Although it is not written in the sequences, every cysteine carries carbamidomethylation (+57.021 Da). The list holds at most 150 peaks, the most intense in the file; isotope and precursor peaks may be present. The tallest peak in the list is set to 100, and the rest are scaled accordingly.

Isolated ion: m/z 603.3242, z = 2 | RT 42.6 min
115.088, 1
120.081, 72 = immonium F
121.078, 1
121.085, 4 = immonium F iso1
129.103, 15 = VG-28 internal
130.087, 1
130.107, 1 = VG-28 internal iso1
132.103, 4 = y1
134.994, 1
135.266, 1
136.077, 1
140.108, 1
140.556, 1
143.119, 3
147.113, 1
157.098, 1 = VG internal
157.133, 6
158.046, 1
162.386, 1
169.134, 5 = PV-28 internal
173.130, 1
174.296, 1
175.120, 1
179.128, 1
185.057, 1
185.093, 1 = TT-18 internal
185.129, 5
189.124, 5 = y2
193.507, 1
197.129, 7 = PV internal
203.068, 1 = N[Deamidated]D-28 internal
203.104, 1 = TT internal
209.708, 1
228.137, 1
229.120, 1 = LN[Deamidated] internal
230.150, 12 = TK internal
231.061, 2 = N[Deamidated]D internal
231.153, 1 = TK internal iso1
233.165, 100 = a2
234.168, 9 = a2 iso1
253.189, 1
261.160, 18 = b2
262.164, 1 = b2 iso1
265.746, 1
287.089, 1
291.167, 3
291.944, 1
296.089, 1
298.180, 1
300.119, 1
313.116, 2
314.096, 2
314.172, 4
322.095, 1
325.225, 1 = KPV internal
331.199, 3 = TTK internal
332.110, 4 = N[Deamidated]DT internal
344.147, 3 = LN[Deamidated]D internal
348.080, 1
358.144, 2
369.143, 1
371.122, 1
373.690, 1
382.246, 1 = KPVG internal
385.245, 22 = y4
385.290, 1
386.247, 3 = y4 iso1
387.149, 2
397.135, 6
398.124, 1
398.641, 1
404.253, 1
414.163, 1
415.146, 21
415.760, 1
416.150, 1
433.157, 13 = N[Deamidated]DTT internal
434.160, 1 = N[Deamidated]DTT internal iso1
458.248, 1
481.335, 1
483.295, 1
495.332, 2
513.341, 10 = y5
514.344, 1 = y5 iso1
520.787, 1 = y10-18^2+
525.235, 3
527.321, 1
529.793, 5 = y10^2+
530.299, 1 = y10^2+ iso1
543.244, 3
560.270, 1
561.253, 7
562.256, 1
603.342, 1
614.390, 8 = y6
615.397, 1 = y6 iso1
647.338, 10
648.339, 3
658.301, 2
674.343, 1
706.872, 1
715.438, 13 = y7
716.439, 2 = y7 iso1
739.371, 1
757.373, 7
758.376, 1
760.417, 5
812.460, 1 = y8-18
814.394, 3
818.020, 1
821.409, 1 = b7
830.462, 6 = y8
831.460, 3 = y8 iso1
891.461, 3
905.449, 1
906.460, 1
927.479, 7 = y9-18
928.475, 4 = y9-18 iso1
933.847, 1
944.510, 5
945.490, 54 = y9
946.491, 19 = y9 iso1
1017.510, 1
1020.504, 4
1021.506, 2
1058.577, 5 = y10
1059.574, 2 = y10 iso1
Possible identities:
- FLN[Deamidated]DTTKPVGL (very strong)
PTMs: deamidation on N3
Molecular formula: C55H88N12O18
Calculated mass: 1204.6340 Da
Share of listed intensity explained: 74%
Bond coverage: 9 of 10
From protein: BRCA2 and CDKN1A-interacting protein (BCCIP, Q9P287)
Location: 168-178
Taxon: Homo sapiens
Observed mass: 1204.634 Da
Residues whose order the peaks leave open: P8-V9

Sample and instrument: The analysed material came from Homo sapiens. The spectra were recorded with HCD fragmentation.